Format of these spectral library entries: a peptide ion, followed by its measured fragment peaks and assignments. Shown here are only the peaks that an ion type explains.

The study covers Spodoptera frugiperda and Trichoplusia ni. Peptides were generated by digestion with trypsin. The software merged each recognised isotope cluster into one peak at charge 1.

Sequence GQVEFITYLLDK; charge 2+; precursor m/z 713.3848
120.081 9 <imm. F>
129.102 7 <y1-H2O>
130.086 4 <y1-NH3>
136.075 6 <imm. Y>
147.113 10 <y1>
158.092 4 <a2>
169.061 40 <b2-NH3>
186.087 100 <b2>
201.123 8 <int VE-CO>
215.139 3 <int IT>
229.118 14 <int VE>
233.164 5 <int FI-CO>
237.123 3 <int TY-CO>
249.123 2 <int EF-CO>
249.159 2 <int YL-CO>
261.159 3 <int FI>
262.139 17 <y2>
265.118 10 <int TY>
268.128 3 <b3-NH3>
277.118 5 <int EF>
277.154 5 <int YL>
285.155 13 <b3>
342.202 2 <int LLD>
344.197 5 <int FIT-H2O>
360.191 6 <int ITY-H2O>
362.207 4 <int FIT>
375.223 15 <y3>
376.185 5 <int VEF>
378.202 14 <int ITY>
397.170 2 <b4-NH3>
414.197 2 <b4>
488.308 13 <y4>
505.266 2 <int YLLD>
525.272 4 <int FITY>
651.370 11 <y5>
752.417 21 <y6>
865.500 11 <y7>
1012.569 15 <y8>
1123.597 2 <y9-H2O>
1141.613 12 <y9>
1240.677 7 <y10>
Estimated probability: 99%

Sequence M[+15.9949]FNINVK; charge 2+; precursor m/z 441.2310
120.081 91 <imm. F>
129.102 91 <y1-H2O>
130.086 69 <y1-NH3>
147.113 100 <y1>
231.113 12 <b2-CH4SO>
246.181 37 <y2>
267.116 73 <a2>
295.111 22 <b2>
342.177 26 <int NIN>
343.198 27 <y3-NH3>
345.155 22 <b3-CH4SO>
360.224 60 <y3>
375.201 9 <int FNI>
409.151 12 <b3>
458.241 18 <b4-CH4SO>
473.309 34 <y4>
570.320 20 <y5-NH3>
572.282 31 <b5-CH4SO>
587.351 38 <y5>
671.348 8 <b6-CH4SO>
734.420 22 <y6>
Estimated probability: 99%

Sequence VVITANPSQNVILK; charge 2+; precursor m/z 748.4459
129.102 24 <y1-H2O>
130.086 13 <y1-NH3>
147.113 25 <y1>
171.149 76 <a2>
173.092 10 <int TA>
185.165 9 <int VI-CO>
187.144 13 <int IT-CO>
197.129 19 <int IT-H2O>
199.144 100 <b2>
213.160 9 <int VI>
215.139 28 <int IT>
260.197 15 <y2>
287.135 11 <int TAN>
312.228 12 <b3>
313.151 8 <int PSQ>
327.203 8 <int NVI>
373.281 11 <y3>
395.268 10 <b4-H2O>
413.276 7 <b4>
427.194 16 <int NPSQ>
472.349 6 <y4>
526.262 34 <int PSQNV>
586.392 9 <y5>
639.347 11 <int PSQNVI>
801.486 11 <y7>
898.536 99 <y8>
1012.578 28 <y9>
1083.618 18 <y10>
1184.665 25 <y11>
1297.758 8 <y12>
Estimated probability: 99%

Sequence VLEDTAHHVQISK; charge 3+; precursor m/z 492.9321
110.072 61 <imm. H>
129.102 88 <y1-H2O>
130.086 36 <y1-NH3>
147.113 46 <y1>
185.165 100 <a2>
213.160 23 <b2>
215.139 15 <int LE-CO>
216.134 14 <y2-H2O>
217.081 6 <int DT>
228.134 6 <int VQ>
234.145 48 <y2>
237.135 6 <int HV>
243.133 8 <int LE>
275.125 6 <int HH>
347.228 14 <y3>
365.193 6 <int HVQ>
475.288 9 <y4>
502.249 7 <int HHVQ>
574.358 10 <y5>
711.415 24 <y6>
848.473 29 <y7>
1020.561 16 <y9>
1135.584 18 <y10>
1246.617 19 <y11-H2O>
1264.631 21 <y11>
1377.710 14 <y12>
Estimated probability: 99%

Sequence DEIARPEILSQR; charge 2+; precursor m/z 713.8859
112.087 2 <imm. R-NH3>
157.134 2 <int IA-CO>
158.093 3 <y1-NH3>
175.119 16 <y1>
185.129 2 <int IA>
216.098 2 <int SQ>
217.082 3 <a2>
245.077 10 <b2>
286.151 2 <y2-NH3>
358.163 3 <b3>
373.183 2 <y3-NH3>
390.210 1 <y3>
503.294 1 <y4>
585.299 4 <b5>
616.378 4 <y5>
704.882 1 <precursor-H2O(2+)>
811.393 4 <b7>
842.473 17 <y7>
924.477 3 <b8>
981.549 3 <y8-NH3>
1009.574 3 <a9>
1037.564 4 <b9>
1052.586 4 <y9-NH3>
1069.611 1 <y9>
1124.599 2 <b10>
1182.696 11 <y10>
1224.663 2 <a11>
1252.658 2 <b11>
1293.727 2 <y11-H2O>
1311.739 22 <y11>
1426.763 100 <precursor>
Estimated probability: 99%

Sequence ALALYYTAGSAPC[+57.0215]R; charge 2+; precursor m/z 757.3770
112.087 2 <imm. R-NH3>
136.075 34 <imm. Y>
157.133 37 <a2>
158.092 2 <y1-NH3>
175.119 17 <y1>
185.128 73 <b2>
230.114 2 <int TAG>
249.159 8 <int LY-CO>
256.165 100 <b3>
258.090 6 <int PC[+57.0215]>
277.154 8 <int LY>
298.211 5 <int LAL>
299.139 7 <int YY-CO>
327.134 4 <int YY>
341.254 12 <a4>
348.191 20 <int ALY>
369.249 12 <b4>
415.175 31 <y3-NH3>
432.201 25 <y3>
486.213 5 <y4-NH3>
503.238 12 <y4>
504.318 4 <a5>
532.313 3 <b5>
590.269 10 <y5>
647.291 44 <y6>
718.328 37 <y7>
819.375 58 <y8>
964.428 8 <y9-H2O>
982.438 77 <y9>
1127.491 6 <y10-H2O>
1145.502 63 <y10>
1258.589 14 <y11>
1329.626 9 <y12>
Estimated probability: 99%